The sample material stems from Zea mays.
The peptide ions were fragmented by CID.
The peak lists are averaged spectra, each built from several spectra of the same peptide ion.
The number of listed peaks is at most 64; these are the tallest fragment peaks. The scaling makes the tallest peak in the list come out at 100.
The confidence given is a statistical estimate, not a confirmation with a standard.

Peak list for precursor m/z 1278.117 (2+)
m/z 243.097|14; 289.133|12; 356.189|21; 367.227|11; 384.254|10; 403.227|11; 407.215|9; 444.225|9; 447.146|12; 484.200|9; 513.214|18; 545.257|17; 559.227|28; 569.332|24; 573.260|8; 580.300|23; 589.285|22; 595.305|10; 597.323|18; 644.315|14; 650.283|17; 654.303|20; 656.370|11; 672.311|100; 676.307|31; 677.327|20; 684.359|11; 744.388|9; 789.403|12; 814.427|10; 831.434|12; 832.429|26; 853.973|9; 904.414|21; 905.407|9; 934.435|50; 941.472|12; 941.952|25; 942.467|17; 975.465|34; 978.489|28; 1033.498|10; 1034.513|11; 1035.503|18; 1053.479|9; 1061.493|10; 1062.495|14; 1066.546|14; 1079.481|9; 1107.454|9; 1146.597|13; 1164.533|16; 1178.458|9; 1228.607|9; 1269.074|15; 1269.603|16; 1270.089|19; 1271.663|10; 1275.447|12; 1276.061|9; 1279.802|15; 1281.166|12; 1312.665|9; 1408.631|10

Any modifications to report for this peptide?
No reportable modification.

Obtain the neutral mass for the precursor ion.
Taking the proton mass 1.00728 off the m/z and then multiplying by 2 gives 2554.219 Da.

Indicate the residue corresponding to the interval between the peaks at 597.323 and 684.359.
A gap of 87.036 fits serine (S), residue mass 87.032.

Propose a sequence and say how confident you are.
GANLLGASFFDADLTSADLSDADLR, 0.99

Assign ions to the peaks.
356.189 is b4, 403.227 is y3, 569.332 is a7, 580.300 is b7-NH3, 589.285 is y5, 597.323 is b7, 656.370 is a8, 676.307 is y6, 684.359 is b8, 789.403 is y7, 831.434 is b9, 904.414 is y8, 905.407 is y8 13C, 975.465 is y9, 978.489 is b10, 1062.495 is y10, 1164.533 is b12, 1269.074 is p-H2O 2+, 1269.603 is p-NH3 2+, 1270.089 is p-NH3 2+ 13C